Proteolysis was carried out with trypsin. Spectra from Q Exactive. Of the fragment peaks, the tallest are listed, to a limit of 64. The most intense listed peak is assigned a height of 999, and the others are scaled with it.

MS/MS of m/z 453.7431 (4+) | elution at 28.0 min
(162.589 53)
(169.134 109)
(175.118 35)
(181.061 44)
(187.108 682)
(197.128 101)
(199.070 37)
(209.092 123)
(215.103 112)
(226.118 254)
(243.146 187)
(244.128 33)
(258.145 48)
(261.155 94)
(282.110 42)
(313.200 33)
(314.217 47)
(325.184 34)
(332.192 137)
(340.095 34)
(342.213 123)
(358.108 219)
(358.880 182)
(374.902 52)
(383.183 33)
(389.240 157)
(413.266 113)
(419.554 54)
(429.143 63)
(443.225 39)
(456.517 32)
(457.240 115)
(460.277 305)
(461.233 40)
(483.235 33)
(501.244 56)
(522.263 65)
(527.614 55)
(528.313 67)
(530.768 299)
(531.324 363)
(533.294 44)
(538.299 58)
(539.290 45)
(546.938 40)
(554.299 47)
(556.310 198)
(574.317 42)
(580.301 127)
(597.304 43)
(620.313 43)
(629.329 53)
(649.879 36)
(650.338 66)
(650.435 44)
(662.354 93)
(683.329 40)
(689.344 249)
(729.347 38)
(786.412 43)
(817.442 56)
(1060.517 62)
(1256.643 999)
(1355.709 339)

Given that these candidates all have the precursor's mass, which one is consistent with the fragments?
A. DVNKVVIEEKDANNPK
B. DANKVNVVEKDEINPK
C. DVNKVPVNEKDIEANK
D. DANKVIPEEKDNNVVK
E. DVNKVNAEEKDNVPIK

C

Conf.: very strong, 99%
Annotated peaks: int(VP-CO) (169.134), a2 (187.108), int(VP) (197.128), b2 (215.103), y2-H2O (243.146), y2-NH3 (244.128), int(EK) (258.145), y2 (261.155), y3 (332.192), int(VNK) (342.213), y11^3+ (419.554), y4-H2O (443.225), b4 (457.240), y4 (461.233), y9-NH3^2+ (522.263), a5 (528.313), y9^2+ (530.768), y14^3+ (533.294), b5-H2O (538.299), b5-NH3 (539.290), b5 (556.310), y5 (574.317), y10^2+ (580.301), y11-NH3^2+ (620.313), y6 (689.344), y7 (817.442), y9 (1060.517), y11 (1256.643), y12 (1355.709)